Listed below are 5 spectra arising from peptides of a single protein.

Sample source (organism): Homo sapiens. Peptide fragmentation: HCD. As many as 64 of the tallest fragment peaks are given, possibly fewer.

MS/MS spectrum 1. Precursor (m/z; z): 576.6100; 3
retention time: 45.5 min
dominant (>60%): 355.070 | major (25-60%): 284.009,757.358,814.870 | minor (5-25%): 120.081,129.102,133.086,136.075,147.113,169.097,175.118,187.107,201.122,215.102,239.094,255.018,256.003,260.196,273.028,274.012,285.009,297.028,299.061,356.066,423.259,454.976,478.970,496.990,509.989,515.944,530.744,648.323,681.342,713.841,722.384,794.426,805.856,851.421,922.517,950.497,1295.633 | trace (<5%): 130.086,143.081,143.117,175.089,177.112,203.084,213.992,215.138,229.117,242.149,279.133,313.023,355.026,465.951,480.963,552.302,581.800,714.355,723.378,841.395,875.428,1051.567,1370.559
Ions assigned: 129.102 = y1-H2O, 130.086 = y1-NH3, 136.075 = imm(Y), 147.113 = y1, 187.107 = a2, 215.102 = b2, 260.196 = y2, 423.259 = y3, 552.302 = y4, 581.800 = y9-H2O++, 648.323 = y10++, 681.342 = y5, 713.841 = y11++, 757.358 = y12++, 794.426 = y6, 814.870 = y13++, 922.517 = y7, 1051.567 = y8, 1295.633 = y10
Candidate: VDSMDEEKIEEYLK [high]

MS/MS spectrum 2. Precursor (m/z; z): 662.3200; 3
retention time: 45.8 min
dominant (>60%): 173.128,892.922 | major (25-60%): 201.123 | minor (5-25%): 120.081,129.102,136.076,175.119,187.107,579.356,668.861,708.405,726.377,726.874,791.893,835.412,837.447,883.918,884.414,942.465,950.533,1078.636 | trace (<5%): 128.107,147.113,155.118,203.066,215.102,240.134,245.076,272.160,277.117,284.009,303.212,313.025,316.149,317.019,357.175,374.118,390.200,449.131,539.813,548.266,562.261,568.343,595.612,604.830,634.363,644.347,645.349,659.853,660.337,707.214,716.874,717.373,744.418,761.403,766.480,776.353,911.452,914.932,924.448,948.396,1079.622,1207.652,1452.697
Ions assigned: 136.076 = imm(Y), 173.128 = a2, 175.119 = y1, 187.107 = internal VD-CO, 201.123 = b2, 203.066 = internal DS, 215.102 = internal VD, 245.076 = internal DE, 303.212 = y2, 316.149 = b3, 374.118 = internal DEE, 449.131 = internal DSMD, 539.813 = y8++, 579.356 = y4, 659.853 = y10-H2O++, 660.337 = y10-NH3++, 668.861 = y10++, 708.405 = y5, 717.373 = y11-H2O++, 726.377 = y11++, 726.874 = y11++ M+1, 791.893 = y12++, 835.412 = y13++, 837.447 = y6, 883.918 = y14-H2O++, 884.414 = y14-NH3++, 892.922 = y14++, 942.465 = y15++, 950.533 = y7, 1078.636 = y8, 1207.652 = y9
Candidate: TVDSMDEEKIEEYLKR [high]

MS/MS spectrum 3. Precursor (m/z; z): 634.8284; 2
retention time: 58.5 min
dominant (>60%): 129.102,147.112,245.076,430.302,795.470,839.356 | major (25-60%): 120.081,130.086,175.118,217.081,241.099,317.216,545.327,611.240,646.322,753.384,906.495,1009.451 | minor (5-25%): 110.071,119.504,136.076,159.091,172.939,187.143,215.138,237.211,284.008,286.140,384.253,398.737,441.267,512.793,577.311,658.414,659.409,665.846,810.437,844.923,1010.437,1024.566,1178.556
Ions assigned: 110.071 = imm(H), 129.102 = y1-H2O, 130.086 = y1-NH3, 147.112 = y1, 217.081 = a2, 245.076 = b2, 286.140 = internal DIG, 317.216 = y3, 430.302 = y4, 512.793 = y9++, 545.327 = y5, 577.311 = y10++, 611.240 = b5, 658.414 = y6, 795.470 = y7, 839.356 = b7, 906.495 = y8-NH3, 1009.451 = b9, 1024.566 = y9
Candidate: DETQHLDIGLK [very high]

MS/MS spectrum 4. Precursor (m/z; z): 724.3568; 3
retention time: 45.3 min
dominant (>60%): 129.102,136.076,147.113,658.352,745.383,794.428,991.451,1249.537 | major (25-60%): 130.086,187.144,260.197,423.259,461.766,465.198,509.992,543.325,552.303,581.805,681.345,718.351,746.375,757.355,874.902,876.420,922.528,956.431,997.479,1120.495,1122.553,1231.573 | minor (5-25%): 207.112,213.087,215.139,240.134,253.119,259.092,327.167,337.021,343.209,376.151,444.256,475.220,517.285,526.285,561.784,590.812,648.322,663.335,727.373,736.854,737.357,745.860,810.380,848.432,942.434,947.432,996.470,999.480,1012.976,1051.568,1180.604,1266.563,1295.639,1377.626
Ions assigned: 129.102 = y1-H2O, 130.086 = y1-NH3, 136.076 = imm(Y), 147.113 = y1, 259.092 = internal EE, 260.197 = y2, 343.209 = b3, 423.259 = y3, 444.256 = b4, 461.766 = y7++, 517.285 = y8-H2O++, 526.285 = y8++, 543.325 = b5, 552.303 = y4, 581.805 = y9-H2O++, 590.812 = y9++, 648.322 = y10++, 658.352 = b6, 663.335 = y5-H2O, 681.345 = y5, 718.351 = precursor-H2O+++, 727.373 = b7-H2O, 736.854 = b13-H2O++, 737.357 = b13-H2O++ M+1, 745.383 = b7, 745.860 = b13++, 757.355 = y12++, 794.428 = y6, 810.380 = b14++, 848.432 = a8, 874.902 = b15++, 876.420 = b8, 922.528 = y7, 947.432 = b16-H2O++, 956.431 = b16++, 991.451 = b9, 1012.976 = b17++, 1051.568 = y8, 1120.495 = b10, 1180.604 = y9, 1249.537 = b11, 1295.639 = y10, 1377.626 = b12
Candidate: RSVTVDSMDEEKIEEYLK [very high]

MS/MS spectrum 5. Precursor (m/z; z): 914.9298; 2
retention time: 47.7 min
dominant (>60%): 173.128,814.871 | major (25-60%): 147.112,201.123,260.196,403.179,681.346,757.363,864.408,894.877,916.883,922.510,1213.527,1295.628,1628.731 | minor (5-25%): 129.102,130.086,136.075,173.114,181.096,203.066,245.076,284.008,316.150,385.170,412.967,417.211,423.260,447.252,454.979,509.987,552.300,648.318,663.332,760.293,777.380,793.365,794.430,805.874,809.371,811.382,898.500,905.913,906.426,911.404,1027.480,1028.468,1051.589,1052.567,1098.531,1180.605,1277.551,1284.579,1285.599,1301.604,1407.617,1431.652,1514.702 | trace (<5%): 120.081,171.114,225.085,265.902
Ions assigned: 129.102 = y1-H2O, 130.086 = y1-NH3, 136.075 = imm(Y), 147.112 = y1, 173.128 = a2, 201.123 = b2, 203.066 = internal DS, 245.076 = internal DE, 260.196 = y2, 316.150 = b3, 385.170 = b4-H2O, 403.179 = b4, 423.260 = y3, 552.300 = y4, 648.318 = y10++, 663.332 = y5-H2O, 681.346 = y5, 757.363 = y12++, 760.293 = b7-H2O, 794.430 = y6, 805.874 = y13-H2O++, 814.871 = y13++, 864.408 = y14++, 905.913 = precursor-H2O++, 906.426 = precursor-NH3++, 922.510 = y7, 1180.605 = y9, 1277.551 = b11, 1295.628 = y10, 1628.731 = y13
Candidate: TVDSMDEEKIEEYLK [very high]

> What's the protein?
Transcription initiation factor IIE subunit beta (GTF2E2, P29084).

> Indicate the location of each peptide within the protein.
DETQHLDIGLK (104-114), RSVTVDSMDEEKIEEYLK (221-238), TVDSMDEEKIEEYLK (224-238), TVDSMDEEKIEEYLKR (224-239), VDSMDEEKIEEYLK (225-238).

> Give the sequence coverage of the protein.
30 of its 291 residues (10%).